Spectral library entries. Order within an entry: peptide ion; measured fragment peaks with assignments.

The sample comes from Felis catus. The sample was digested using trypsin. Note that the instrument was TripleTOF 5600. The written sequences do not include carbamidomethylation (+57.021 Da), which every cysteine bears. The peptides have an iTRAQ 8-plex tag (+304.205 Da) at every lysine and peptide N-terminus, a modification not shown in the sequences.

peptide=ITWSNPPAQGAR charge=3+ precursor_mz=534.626
[1067.6530]=0.39
[908.4261]=0.10
[906.5121]=0.08 <b5>
[906.4804]=0.07
[827.4027]=0.07
[810.4291]=0.13 <y8>
[793.4038]=0.08 <y8-NH3>
[776.3634]=0.14
[774.4629]=0.15
[774.4276]=0.08
[765.3892]=0.08
[763.4758]=0.13
[763.4417]=0.15
[763.4109]=0.14
[746.3820]=0.09
[745.3918]=0.13
[697.3935]=0.13
[696.3770]=1.00 <y7>
[696.3730]=0.14
[679.3525]=0.14 <y7-NH3>
[677.4264]=0.15 <a3>
[664.3892]=0.12
[664.3600]=0.17
[645.4018]=0.09
[645.3644]=0.08
[636.3542]=0.08
[599.3430]=0.53
[599.3148]=0.81 <y6>
[582.3076]=0.09 <y6-NH3>
[563.2878]=0.09
[551.2815]=0.08
[519.3444]=0.38 <b2>
[502.2906]=0.11
[502.2750]=0.19 <y5>
[501.3290]=0.42 <b2-H2O>
[475.3110]=0.12
[468.2662]=0.09
[451.3193]=0.14
[435.2393]=0.15
[431.2375]=0.08 <y4>
[418.3056]=0.23
[418.2896]=0.52 <b1>
[407.2413]=0.10
[390.2893]=0.10
[305.2098]=0.26
[303.1768]=0.10 <y3>
[300.1667]=0.13 <y6 2+>
[297.1564]=0.09 <int. PAQ>
[274.1878]=0.16
[221.1924]=0.09
[219.1950]=0.08
[201.1835]=0.11
[187.0834]=0.09
[175.1183]=0.40 <y1>
[162.0953]=0.10
[160.0894]=0.10
[159.0898]=0.46 <immonium W>
[158.0911]=0.12 <y1-NH3>
[147.1098]=0.10
[141.0938]=0.17
[139.0856]=0.10
[136.0747]=0.17
[132.0770]=0.08
[130.0643]=0.38
Estimated probability: 0.99

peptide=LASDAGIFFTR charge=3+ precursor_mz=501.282
[819.4659]=0.14
[819.4438]=0.18 <b6>
[819.4191]=0.09
[811.4628]=0.10
[811.4309]=0.10 <y7>
[801.4555]=0.06 <b6-H2O>
[762.4352]=0.11 <b5>
[740.4598]=0.06
[740.4080]=0.36 <y6>
[691.4256]=0.10
[691.4046]=0.19
[691.3818]=0.42 <b4>
[683.3799]=0.18 <y5>
[673.3887]=0.08 <b4-H2O>
[576.3699]=0.08 <b3>
[576.3523]=0.09
[570.3176]=0.42
[570.2941]=0.71 <y4>
[570.2756]=0.18
[558.3553]=0.11 <b3-H2O>
[553.3006]=0.07
[553.2652]=0.08 <y4-NH3>
[535.2773]=0.06
[489.3308]=0.55 <b2>
[461.3407]=0.09 <a2>
[451.3070]=0.09
[423.2521]=0.14
[423.2334]=0.29 <y3>
[423.2173]=0.06
[418.2939]=1.00 <b1>
[417.2927]=0.09
[406.2126]=0.13 <y3-NH3>
[404.2846]=0.07
[390.3052]=0.12 <a1>
[390.2845]=0.09
[388.2075]=0.06
[331.1226]=0.06 <int. SDAG>
[318.1835]=0.09
[305.2177]=0.13
[305.2070]=0.20
[304.2298]=0.09
[295.1442]=0.08 <int. FF>
[276.1652]=0.15 <y2>
[267.1482]=0.19 <int. FF-CO>
[259.1520]=0.08
[259.1375]=0.22 <y2-NH3>
[256.0896]=0.08
[249.1208]=0.13 <int. FT>
[244.0904]=0.07 <int. DAG>
[221.1309]=0.08
[203.1814]=0.07
[203.0626]=0.08
[201.1806]=0.20
[175.1178]=0.45 <y1>
[166.0997]=0.26
[165.1175]=0.10
[158.0914]=0.12 <y1-NH3>
[153.1079]=0.17
[147.1066]=0.17
[145.1021]=0.10
[144.0760]=0.08
[143.1179]=0.16
[143.1000]=0.09
[141.0953]=0.14
Estimated probability: 0.99

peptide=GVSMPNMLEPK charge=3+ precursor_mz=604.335
[1369.7993]=0.17
[1276.7401]=0.27
[1163.6488]=0.27
[1135.6348]=0.21
[1021.5139]=0.15 <b7>
[967.5431]=0.25
[967.5120]=0.38
[967.5001]=0.32
[939.5147]=0.16
[890.4802]=0.56 <b6>
[890.4451]=0.51
[862.4804]=0.14
[830.4651]=0.41
[830.4303]=0.37
[801.4258]=0.16
[679.3723]=0.86 <b4>
[661.3519]=0.22 <b4-H2O>
[651.3680]=0.18
[638.8440]=0.14
[582.3058]=0.15
[548.3815]=0.68
[548.3682]=0.30 <y2>
[548.3563]=1.00
[548.3234]=0.40
[532.3399]=0.15
[530.3203]=0.48 <b3-H2O>
[475.3304]=0.17
[475.3105]=0.30
[461.2948]=0.42 <b2>
[451.3168]=0.72 <y1>
[433.3090]=0.18 <a2>
[404.2770]=0.52
[402.2563]=0.25
[400.2607]=0.13
[384.2513]=0.20
[362.2351]=0.22 <b1>
[326.1693]=0.19
[305.2190]=0.16
[305.2047]=0.22
[303.2029]=0.14
[280.1618]=0.13
[226.1141]=0.15
[223.2055]=0.26
[221.2055]=0.14
[221.1918]=0.23
[219.1961]=0.30
[212.1060]=0.42
[205.1884]=0.35
[203.1876]=0.24
[201.1837]=0.26
[197.1286]=0.18
[183.1508]=0.31
[169.1362]=0.14
[159.1008]=0.18
[157.0985]=0.27
[149.1180]=0.17
[147.1121]=0.17
[145.1063]=0.23
[143.1099]=0.17
[141.0952]=0.14
[139.0872]=0.21
[136.0748]=0.18
[110.0719]=0.36
[104.0544]=0.20 <immonium M>
Estimated probability: 0.99

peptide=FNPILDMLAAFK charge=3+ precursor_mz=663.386
[1425.7539]=0.07
[1135.6077]=0.36 <b7>
[1007.5964]=0.05
[1005.6467]=0.07
[1004.5991]=0.22
[1004.5637]=0.68 <b6>
[1004.5194]=0.24
[1003.6027]=0.10
[987.5457]=0.05 <b6-NH3>
[907.5799]=0.05
[902.5325]=0.05
[853.5532]=0.15 <y5>
[830.4583]=0.09
[776.4738]=0.42 <b4>
[759.5012]=0.07
[749.4655]=0.10
[740.4759]=0.27 <y4>
[731.4481]=0.10
[701.4597]=0.12
[669.4311]=0.27 <y3>
[667.4155]=0.15
[645.3591]=0.13 <b3-H2O>
[598.3882]=0.59 <y2>
[597.3680]=0.10
[566.3350]=0.90 <b2>
[566.3116]=1.00
[551.3377]=0.19
[548.3239]=0.15 <b2-H2O>
[538.3315]=0.22 <a2>
[495.2816]=0.27
[495.2502]=0.24
[494.2710]=0.10
[452.2884]=0.17 <b1>
[452.2542]=0.13
[451.3128]=0.56 <y1>
[440.2601]=0.18
[439.2092]=0.23
[430.2434]=0.10
[424.2792]=0.17 <a1>
[418.2980]=0.19
[389.2220]=0.10
[388.7366]=0.12
[383.1440]=0.13
[374.7385]=0.12
[361.1891]=0.10
[360.1588]=0.15
[327.2006]=0.10
[323.1882]=0.27
[305.2041]=0.12
[256.2699]=0.22
[221.1992]=0.15
[219.1942]=0.36
[205.1961]=0.30
[205.1394]=0.12
[203.1877]=0.19
[201.1838]=0.24
[183.1497]=0.18
[163.0977]=0.19
[158.0839]=0.15
[143.1031]=0.16
[139.0870]=0.12
[136.0764]=0.12
[133.0871]=0.19
[104.0520]=0.12 <immonium M>
Estimated probability: 0.99